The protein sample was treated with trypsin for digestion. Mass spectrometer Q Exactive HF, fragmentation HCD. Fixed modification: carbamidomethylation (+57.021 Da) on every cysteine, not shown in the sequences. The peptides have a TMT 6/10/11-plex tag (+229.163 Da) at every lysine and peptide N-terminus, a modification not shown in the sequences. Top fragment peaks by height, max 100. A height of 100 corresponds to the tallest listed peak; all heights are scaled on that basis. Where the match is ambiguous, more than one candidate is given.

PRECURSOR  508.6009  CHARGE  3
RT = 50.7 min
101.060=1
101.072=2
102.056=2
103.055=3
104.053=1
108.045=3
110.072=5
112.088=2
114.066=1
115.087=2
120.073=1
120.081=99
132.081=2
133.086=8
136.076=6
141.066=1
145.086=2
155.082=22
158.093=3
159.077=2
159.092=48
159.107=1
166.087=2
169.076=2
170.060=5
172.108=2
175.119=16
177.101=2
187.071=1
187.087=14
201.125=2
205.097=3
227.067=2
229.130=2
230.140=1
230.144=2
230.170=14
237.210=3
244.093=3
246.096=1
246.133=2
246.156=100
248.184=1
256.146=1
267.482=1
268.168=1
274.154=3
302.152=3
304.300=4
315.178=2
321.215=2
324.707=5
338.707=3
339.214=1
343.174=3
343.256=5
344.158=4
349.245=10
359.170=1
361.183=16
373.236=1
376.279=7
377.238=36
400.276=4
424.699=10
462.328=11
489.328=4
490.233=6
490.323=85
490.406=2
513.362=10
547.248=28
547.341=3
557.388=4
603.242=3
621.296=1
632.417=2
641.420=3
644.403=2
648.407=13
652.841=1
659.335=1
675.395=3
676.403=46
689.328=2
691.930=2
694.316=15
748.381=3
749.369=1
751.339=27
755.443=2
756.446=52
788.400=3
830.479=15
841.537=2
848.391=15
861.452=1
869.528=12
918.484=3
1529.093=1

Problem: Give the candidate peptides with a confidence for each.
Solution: FLWPGFGEN(+0.98)AR, 99%

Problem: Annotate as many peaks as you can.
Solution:
102.056	immonium E
112.088	immonium R-NH3
120.081	immonium F
155.082	int(PG)
158.093	y1-NH3
159.077	int(GE-CO)
159.092	immonium W
175.119	y1
177.101	int(GF-CO)
187.071	int(GE)
205.097	int(GF)
229.130	y2-NH3
230.170	cleaved tag
246.156	y2
302.152	int(PGF)
343.174	y3-H2O
344.158	y3-NH3
349.245	a1
359.170	int(PGFG)
361.183	y3
377.238	b1
424.699	y8++
462.328	a2
490.323	b2
547.248	y5
603.242	int(PGFGEN(+0.98))
648.407	a3
676.403	b3
694.316	y6
751.339	y7
755.443	b4-H2O
830.479	b5
848.391	y8

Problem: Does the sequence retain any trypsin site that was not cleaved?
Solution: None.